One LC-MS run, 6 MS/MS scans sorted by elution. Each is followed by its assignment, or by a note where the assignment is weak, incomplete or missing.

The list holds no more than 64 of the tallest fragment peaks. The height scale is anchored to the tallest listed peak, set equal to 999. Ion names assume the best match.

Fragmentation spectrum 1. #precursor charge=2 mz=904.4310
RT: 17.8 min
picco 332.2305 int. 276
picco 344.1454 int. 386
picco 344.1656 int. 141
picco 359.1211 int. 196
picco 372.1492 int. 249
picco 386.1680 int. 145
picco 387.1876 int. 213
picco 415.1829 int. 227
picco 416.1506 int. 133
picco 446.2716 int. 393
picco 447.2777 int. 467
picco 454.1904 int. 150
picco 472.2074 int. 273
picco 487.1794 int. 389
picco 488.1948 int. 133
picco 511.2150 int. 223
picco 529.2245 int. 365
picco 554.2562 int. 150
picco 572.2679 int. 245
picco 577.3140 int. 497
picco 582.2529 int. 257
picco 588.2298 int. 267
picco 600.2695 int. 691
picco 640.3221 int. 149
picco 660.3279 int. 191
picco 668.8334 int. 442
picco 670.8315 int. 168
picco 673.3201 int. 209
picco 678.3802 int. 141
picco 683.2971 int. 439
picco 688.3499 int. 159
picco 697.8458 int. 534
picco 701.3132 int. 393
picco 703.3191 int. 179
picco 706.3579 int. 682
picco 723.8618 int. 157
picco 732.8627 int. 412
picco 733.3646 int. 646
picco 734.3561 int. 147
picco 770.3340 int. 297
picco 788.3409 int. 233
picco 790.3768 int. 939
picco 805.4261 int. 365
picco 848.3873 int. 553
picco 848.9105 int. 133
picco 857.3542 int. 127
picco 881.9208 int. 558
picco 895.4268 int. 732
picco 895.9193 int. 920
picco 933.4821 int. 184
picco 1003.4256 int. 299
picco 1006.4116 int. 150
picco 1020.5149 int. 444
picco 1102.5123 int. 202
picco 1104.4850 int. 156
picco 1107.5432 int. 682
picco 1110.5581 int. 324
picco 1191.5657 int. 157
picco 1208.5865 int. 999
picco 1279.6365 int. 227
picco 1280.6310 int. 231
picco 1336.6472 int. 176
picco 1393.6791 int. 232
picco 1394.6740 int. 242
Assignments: y2 = 332.2305, b3 = 344.1454, internal-DDAG = 359.1211, a4 = 387.1876, b4 = 415.1829, y3 = 446.2716, b5-H2O = 454.1904, b5 = 472.2074, b6-H2O = 511.2150, b6 = 529.2245, a7 = 572.2679, y4 = 577.3140, b7-H2O = 582.2529, b7 = 600.2695, y11²⁺ = 640.3221, y12-NH3²⁺ = 660.3279, y12²⁺ = 668.8334, a8 = 673.3201, b8-H2O = 683.2971, y5-H2O = 688.3499, b8 = 701.3132, y5 = 706.3579, y14-H2O²⁺ = 723.8618, y14²⁺ = 732.8627, y14²⁺+i = 733.3646, b9-H2O = 770.3340, b9 = 788.3409, y15²⁺ = 790.3768, y6 = 805.4261, b10-H2O = 857.3542, parent-H2O²⁺ = 895.4268, parent-NH3²⁺ = 895.9193, y7 = 933.4821, b11 = 1003.4256, y8 = 1020.5149, b12 = 1102.5123, y9 = 1107.5432, y10-NH3 = 1191.5657, y10 = 1208.5865, y11 = 1279.6365, y11+i = 1280.6310, y12 = 1336.6472, y13 = 1393.6791, y13+i = 1394.6740
Match: LDDAGGATSSQVEMNK(+57.02)K
Confidence: 70%
Next best: LDDAGGATSSQVEMNKK(+57.02) [5%]; anything else [25%]

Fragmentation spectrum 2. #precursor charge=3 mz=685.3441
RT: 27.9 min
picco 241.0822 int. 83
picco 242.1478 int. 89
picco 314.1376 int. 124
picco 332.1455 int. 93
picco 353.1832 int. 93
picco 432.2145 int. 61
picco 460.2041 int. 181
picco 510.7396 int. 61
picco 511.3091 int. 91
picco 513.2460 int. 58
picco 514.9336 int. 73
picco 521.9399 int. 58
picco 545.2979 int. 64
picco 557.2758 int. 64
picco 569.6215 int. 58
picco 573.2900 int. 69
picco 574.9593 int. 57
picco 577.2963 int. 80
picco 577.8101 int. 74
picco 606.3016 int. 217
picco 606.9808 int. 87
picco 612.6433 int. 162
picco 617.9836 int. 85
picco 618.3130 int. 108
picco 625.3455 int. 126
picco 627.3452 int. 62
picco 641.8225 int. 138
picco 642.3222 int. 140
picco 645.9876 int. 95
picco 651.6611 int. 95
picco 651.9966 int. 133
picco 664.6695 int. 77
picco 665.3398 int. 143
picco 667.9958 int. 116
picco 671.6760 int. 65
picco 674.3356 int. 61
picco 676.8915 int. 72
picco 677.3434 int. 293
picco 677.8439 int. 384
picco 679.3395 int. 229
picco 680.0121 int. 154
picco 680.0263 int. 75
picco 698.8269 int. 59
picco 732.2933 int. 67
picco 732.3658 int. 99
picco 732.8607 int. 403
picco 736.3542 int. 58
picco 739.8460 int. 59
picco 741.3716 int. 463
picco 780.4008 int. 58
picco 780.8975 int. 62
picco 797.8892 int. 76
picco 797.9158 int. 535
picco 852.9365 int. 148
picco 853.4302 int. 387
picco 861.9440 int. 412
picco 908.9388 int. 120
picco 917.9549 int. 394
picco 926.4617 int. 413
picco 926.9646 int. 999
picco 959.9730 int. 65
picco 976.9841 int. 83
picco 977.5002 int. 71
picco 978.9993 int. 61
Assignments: internal-QL = 242.1478, b3-H2O = 314.1376, b3 = 332.1455, b4 = 460.2041, b5 = 573.2900, y9²⁺ = 577.2963, y5 = 625.3455, y10²⁺ = 641.8225, y10²⁺+i = 642.3222, y16³⁺ = 651.6611, y16³⁺+i = 651.9966, y11²⁺ = 677.3434, y11²⁺+i = 677.8439, parent-H2O³⁺ = 679.3395, y12-H2O²⁺ = 732.3658, y12-NH3²⁺ = 732.8607, y12²⁺ = 741.3716, y13²⁺ = 797.9158, y14-H2O²⁺ = 852.9365, y14-NH3²⁺ = 853.4302, y14²⁺ = 861.9440, y15-NH3²⁺ = 917.9549, y15²⁺ = 926.4617, y16²⁺ = 976.9841
Match: TTEQLQAEEDK(+57.02)VNHLNK
Confidence: 60%
Next best: anything else [40%]

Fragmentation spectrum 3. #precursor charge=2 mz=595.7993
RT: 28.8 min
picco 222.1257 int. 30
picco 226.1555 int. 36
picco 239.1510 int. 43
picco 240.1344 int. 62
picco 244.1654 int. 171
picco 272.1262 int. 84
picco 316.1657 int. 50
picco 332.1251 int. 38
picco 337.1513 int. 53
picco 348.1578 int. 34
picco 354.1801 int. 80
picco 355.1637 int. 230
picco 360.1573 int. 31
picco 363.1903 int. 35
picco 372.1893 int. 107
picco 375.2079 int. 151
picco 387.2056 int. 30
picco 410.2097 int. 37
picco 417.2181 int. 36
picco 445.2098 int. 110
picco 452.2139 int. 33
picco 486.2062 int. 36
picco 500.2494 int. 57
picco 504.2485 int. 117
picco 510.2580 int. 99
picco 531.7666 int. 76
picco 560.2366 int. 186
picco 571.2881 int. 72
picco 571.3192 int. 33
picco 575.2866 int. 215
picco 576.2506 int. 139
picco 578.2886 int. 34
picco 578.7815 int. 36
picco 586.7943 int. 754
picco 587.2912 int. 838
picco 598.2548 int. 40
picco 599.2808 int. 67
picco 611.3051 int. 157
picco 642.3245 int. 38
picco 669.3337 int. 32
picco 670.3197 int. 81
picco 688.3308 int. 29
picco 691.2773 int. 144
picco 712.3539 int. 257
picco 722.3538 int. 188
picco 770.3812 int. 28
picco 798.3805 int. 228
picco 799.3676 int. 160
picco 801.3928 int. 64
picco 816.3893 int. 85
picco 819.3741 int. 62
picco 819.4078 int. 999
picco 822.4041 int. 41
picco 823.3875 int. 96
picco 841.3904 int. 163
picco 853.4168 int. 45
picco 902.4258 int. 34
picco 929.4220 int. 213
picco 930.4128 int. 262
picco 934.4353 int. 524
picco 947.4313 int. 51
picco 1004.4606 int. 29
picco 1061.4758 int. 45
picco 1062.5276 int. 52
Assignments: no assignments
Match: unassigned

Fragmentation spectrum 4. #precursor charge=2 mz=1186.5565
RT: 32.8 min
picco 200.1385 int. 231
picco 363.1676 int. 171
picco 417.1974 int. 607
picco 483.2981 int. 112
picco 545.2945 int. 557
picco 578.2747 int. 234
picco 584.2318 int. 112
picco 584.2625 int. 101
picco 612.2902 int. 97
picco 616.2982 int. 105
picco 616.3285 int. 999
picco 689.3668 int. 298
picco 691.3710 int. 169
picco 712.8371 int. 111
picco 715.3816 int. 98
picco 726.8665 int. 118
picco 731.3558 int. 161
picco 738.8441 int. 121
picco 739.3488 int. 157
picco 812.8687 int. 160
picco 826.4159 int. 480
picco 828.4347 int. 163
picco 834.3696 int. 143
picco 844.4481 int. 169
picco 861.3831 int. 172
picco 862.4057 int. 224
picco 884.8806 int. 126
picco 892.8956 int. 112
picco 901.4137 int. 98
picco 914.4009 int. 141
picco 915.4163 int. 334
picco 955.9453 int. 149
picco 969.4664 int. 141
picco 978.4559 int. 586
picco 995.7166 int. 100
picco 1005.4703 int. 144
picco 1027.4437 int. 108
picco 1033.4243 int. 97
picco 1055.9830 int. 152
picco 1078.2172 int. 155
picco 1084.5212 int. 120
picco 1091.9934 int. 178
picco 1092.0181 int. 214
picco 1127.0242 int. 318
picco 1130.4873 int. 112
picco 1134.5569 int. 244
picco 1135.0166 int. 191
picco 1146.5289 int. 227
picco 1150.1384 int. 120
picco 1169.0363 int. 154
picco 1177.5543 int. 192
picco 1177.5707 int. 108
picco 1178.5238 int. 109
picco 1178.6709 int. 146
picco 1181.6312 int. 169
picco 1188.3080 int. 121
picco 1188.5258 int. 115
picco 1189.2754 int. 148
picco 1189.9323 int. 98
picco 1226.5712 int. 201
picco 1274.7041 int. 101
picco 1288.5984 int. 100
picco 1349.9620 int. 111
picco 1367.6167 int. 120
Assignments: internal-AK = 200.1385, b4 = 363.1676, y4 = 417.1974, y5 = 545.2945, b11²⁺ = 578.2747, y6 = 616.3285, b7 = 689.3668, b14-NH3²⁺ = 712.8371, y7 = 731.3558, b16-NH3²⁺ = 812.8687, b8 = 826.4159, b18²⁺ = 914.4009, y18²⁺ = 955.9453, b19-H2O²⁺ = 969.4664, b19²⁺ = 978.4559, y19²⁺ = 1005.4703, y20²⁺ = 1055.9830, b10 = 1084.5212, b22²⁺ = 1127.0242, y11 = 1146.5289, parent-H2O²⁺ = 1177.5543, b12 = 1226.5712, y13 = 1288.5984
Match: FGGTVVQHEEAANTAEDAKPT(+27.99)AT
Confidence: 80%
Next best: FGGTVVQHEEAANTAEDAKPTAT(+27.99) [5%]; anything else [15%]

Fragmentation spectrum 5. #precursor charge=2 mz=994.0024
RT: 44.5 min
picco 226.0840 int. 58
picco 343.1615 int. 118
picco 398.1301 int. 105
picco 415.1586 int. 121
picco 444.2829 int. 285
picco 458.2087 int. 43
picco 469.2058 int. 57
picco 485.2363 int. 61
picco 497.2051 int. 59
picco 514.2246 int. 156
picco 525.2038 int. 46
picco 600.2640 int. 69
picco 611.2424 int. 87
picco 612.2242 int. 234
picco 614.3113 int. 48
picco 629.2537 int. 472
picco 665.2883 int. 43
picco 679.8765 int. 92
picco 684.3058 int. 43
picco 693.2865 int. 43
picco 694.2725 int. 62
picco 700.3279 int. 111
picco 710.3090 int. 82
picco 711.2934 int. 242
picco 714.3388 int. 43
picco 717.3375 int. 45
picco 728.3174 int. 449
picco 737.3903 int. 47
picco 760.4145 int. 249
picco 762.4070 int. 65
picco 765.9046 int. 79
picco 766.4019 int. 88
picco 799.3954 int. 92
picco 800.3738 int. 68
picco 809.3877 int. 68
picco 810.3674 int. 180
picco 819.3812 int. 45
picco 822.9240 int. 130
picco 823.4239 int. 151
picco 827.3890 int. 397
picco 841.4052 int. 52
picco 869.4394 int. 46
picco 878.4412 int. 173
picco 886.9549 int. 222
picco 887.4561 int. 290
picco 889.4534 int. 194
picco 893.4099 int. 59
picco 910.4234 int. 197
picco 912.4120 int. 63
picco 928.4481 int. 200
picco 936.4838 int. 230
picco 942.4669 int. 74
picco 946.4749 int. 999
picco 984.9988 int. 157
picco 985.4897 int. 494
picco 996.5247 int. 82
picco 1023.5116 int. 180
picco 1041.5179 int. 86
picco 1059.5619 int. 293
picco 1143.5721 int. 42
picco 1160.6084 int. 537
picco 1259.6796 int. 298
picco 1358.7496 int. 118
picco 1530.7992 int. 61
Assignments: b3 = 343.1615, y4 = 444.2829, y12²⁺ = 679.8765, y13²⁺ = 737.3903, y6 = 760.4145, y14²⁺ = 765.9046, y14²⁺+i = 766.4019, y7 = 889.4534, y8 = 946.4749, parent-NH3²⁺ = 984.9988, y9 = 1059.5619, y10-NH3 = 1143.5721, y10 = 1160.6084, y11 = 1259.6796, y12 = 1358.7496, y14 = 1530.7992
Match: DVQIGDVVTIGEC(+57.02)RPLSK at M+1
Confidence: 15%
Next best: DVQ(+0.98)IGDVVTIGEC(+57.02)RPLSK [10%]; anything else [75%]

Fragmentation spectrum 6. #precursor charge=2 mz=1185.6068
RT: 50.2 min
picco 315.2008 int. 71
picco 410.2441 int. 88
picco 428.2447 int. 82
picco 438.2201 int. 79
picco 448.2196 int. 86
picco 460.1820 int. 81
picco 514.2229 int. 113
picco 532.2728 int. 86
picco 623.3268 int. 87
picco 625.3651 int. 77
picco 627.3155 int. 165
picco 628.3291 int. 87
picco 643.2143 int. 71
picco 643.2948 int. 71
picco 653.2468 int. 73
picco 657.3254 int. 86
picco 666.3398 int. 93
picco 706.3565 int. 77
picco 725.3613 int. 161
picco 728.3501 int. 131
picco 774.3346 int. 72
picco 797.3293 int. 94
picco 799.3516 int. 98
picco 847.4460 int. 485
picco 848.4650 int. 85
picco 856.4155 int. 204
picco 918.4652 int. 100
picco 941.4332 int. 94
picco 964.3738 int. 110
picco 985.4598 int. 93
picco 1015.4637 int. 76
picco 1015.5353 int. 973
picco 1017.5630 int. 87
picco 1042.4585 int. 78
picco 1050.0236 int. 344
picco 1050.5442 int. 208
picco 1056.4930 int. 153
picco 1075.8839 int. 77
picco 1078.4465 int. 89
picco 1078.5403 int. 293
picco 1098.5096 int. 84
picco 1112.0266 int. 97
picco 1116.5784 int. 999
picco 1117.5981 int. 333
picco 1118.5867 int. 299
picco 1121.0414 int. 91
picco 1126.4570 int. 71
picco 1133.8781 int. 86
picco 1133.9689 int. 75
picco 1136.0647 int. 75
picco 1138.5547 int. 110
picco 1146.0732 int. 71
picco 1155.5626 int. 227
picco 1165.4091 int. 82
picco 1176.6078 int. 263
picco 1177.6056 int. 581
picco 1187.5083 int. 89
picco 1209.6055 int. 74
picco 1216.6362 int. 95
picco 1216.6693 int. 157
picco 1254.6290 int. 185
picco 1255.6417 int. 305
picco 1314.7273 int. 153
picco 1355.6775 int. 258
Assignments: no assignments
Match: not identified

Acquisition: Origin (species): Adineta vaga. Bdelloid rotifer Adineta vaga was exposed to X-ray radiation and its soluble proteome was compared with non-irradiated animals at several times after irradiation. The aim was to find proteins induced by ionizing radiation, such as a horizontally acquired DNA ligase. Sample details: material: whole animal soluble protein extract. Digestion of the proteins employed trypsin. Acquisition instrument: timsTOF Pro.